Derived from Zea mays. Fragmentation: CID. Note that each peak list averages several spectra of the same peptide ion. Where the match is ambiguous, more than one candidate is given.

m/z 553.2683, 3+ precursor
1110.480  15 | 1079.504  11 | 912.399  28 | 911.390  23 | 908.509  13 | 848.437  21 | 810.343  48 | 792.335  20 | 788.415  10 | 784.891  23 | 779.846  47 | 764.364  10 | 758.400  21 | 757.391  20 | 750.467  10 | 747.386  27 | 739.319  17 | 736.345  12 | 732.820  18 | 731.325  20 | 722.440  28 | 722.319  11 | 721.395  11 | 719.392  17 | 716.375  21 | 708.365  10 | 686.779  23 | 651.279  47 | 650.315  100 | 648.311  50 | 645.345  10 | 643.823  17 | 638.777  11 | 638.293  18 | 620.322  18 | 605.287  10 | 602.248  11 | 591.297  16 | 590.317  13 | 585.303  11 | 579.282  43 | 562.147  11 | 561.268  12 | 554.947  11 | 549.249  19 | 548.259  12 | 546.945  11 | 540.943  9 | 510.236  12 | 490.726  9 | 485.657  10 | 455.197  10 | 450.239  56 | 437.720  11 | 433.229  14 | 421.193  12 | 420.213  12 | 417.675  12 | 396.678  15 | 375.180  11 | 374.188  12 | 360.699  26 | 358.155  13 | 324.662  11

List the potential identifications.
VPWHAGVTC[+57.0215]AEFQR
Estimated confidence: 0.99
Not ruled out: nothing close

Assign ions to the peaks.
324.662: b6(2+), 374.188: b7(2+), 396.678: y6-18(2+), 421.193: internal PWH, 450.239: y3, 549.249: internal PWHAG, 561.268: y4-18, 579.282: y4, 591.297: b5, 620.322: a6, 638.293: y11(2+), 648.311: b6, 650.315: y5, 719.392: a7, 722.319: y12-18(2+), 731.325: y12(2+), 747.386: b7, 779.846: y13(2+), 792.335: y6-18, 810.343: y6, 848.437: b8, 911.390: y7, 1079.504: b10

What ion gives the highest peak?
Assignment for m/z 650.315: y5, i.e. the last 5 residues (AEFQR), charge 1+.